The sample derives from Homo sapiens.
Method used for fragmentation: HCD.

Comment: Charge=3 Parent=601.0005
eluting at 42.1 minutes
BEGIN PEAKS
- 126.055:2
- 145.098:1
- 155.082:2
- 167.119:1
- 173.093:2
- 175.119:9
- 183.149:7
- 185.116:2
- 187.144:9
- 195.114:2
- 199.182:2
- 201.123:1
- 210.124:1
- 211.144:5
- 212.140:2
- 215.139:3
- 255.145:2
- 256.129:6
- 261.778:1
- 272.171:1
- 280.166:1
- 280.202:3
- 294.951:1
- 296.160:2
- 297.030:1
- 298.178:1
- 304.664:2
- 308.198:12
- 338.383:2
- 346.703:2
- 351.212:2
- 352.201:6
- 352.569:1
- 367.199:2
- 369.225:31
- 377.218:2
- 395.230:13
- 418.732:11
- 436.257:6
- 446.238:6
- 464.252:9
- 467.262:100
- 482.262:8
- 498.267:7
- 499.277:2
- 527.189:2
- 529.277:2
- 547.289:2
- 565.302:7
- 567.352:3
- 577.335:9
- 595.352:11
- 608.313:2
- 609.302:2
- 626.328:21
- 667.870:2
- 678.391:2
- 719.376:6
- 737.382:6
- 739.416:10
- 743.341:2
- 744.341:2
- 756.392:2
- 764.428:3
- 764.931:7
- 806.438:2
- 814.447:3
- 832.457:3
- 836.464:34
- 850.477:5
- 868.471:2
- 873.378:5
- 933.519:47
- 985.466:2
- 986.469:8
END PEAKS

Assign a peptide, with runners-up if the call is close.
ATTPPISSIPPLQEPPR (prob. 0.99)

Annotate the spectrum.
* 145.098 = a2
* 155.082 = b2-H2O
* 167.119 = PP-CO internal
* 173.093 = b2
* 175.119 = y1
* 183.149 = PI-CO internal
* 185.116 = y3 2+
* 195.114 = PP internal
* 201.123 = IS internal
* 211.144 = PI internal
* 255.145 = y2-NH3
* 256.129 = b3-H2O
* 272.171 = y2
* 280.166 = PIS-H2O internal
* 296.160 = TPP internal
* 298.178 = PIS internal
* 304.664 = y5-H2O 2+
* 308.198 = PPI internal
* 351.212 = y3-H2O
* 352.201 = y3-NH3
* 369.225 = y3
* 395.230 = PPIS internal
* 418.732 = y7 2+
* 436.257 = PPLQ internal
* 467.262 = y8 2+
* 482.262 = PPISS internal
* 498.267 = y4
* 565.302 = PPLQE internal
* 608.313 = y5-H2O
* 609.302 = y5-NH3
* 626.328 = y5
* 737.382 = b8-H2O
* 739.416 = y6
* 764.428 = y14 2+
* 806.438 = y15-NH3 2+
* 836.464 = y7
* 850.477 = b9-H2O
* 868.471 = b9
* 933.519 = y8

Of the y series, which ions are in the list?
y1, y2, y3, y4, y5, y6, y7, y8 and y14.